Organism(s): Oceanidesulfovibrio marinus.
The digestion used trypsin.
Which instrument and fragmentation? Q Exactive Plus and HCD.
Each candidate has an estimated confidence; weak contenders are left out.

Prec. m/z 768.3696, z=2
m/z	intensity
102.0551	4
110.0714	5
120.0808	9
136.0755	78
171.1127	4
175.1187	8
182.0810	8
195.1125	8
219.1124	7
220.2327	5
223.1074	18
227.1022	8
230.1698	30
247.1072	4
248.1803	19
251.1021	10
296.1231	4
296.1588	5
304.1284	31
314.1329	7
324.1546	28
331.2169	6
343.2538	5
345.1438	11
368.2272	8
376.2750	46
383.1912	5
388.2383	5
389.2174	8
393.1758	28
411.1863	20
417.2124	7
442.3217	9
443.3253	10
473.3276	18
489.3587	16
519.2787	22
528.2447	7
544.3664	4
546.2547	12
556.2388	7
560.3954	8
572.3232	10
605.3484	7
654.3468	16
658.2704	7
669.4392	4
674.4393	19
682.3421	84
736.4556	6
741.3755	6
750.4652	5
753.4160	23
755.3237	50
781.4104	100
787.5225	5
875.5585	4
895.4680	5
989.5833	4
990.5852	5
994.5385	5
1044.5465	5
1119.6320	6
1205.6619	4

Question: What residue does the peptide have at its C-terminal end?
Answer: Y (tyrosine).

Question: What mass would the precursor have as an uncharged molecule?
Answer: Applying (m/z − 1.00728) × 2 yields 1534.725 Da.

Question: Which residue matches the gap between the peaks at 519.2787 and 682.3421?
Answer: Observed difference: 163.0634. Matching residue: tyrosine (Y). Residue mass: 163.0633.

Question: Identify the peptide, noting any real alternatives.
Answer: (+229.16)-GTMYVPPESYY
Est. probability: 0.99
Could also be: none

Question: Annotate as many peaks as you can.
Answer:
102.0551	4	imm E
110.0714	5	unknown
120.0808	9	unknown
136.0755	78	imm Y
171.1127	4	unknown
175.1187	8	unknown
182.0810	8	y1
195.1125	8	unknown
219.1124	7	unknown
220.2327	5	unknown
223.1074	18	unknown
227.1022	8	unknown
230.1698	30	whole tag
247.1072	4	unknown
248.1803	19	unknown
251.1021	10	unknown
296.1231	4	internal PES-H2O
296.1588	5	unknown
304.1284	31	unknown
314.1329	7	internal PES
324.1546	28	internal PPE
331.2169	6	unknown
343.2538	5	unknown
345.1438	11	y2
368.2272	8	unknown
376.2750	46	unknown
383.1912	5	unknown
388.2383	5	b2
389.2174	8	unknown
393.1758	28	unknown
411.1863	20	internal PPES
417.2124	7	unknown
442.3217	9	unknown
443.3253	10	unknown
473.3276	18	unknown
489.3587	16	unknown
519.2787	22	b3
528.2447	7	unknown
544.3664	4	unknown
546.2547	12	unknown
556.2388	7	unknown
560.3954	8	unknown
572.3232	10	unknown
605.3484	7	unknown
654.3468	16	a4
658.2704	7	y5
669.4392	4	unknown
674.4393	19	unknown
682.3421	84	b4
736.4556	6	unknown
741.3755	6	unknown
750.4652	5	unknown
753.4160	23	a5
755.3237	50	y6
781.4104	100	b5
787.5225	5	unknown
875.5585	4	unknown
895.4680	5	unknown
989.5833	4	unknown
990.5852	5	unknown
994.5385	5	unknown
1044.5465	5	unknown
1119.6320	6	unknown
1205.6619	4	unknown

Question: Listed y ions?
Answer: y1, y2, y5 and y6.

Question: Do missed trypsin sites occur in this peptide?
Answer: Zero missed sites.

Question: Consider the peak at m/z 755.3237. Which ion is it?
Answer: m/z 755.3237 represents y6, namely the last 6 residues (PPESYY), charge 1+.